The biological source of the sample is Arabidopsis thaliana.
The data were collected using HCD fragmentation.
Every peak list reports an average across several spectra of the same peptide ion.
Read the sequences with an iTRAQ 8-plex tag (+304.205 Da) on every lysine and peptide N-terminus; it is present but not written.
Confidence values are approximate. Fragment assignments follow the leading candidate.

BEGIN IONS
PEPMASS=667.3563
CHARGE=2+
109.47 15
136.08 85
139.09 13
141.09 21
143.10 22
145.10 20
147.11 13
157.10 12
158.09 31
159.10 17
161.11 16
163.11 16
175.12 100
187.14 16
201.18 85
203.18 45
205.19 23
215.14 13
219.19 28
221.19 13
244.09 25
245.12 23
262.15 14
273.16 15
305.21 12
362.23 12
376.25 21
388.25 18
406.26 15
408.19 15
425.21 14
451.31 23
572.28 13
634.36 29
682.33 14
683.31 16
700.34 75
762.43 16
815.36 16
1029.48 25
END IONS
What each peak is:
136.08  Y immonium
158.09  y1-NH3
175.12  y1
244.09  internal-DQ
245.12  y2-NH3
262.15  y2
305.21  cleaved tag
406.26  b1
408.19  y6^2
425.21  y3
572.28  y4
634.36  b3
682.33  y5-H2O
683.31  y5-NH3
700.34  y5
762.43  b4
815.36  y6
Peptide: TLDQFYSR
Certainty: 99%
Formula: C53[13C]7H92N15[15N]O18 | Monoisotopic mass: 1332.6981 Da | Bonds covered: 7 of 7 | Order not shown by the fragments: none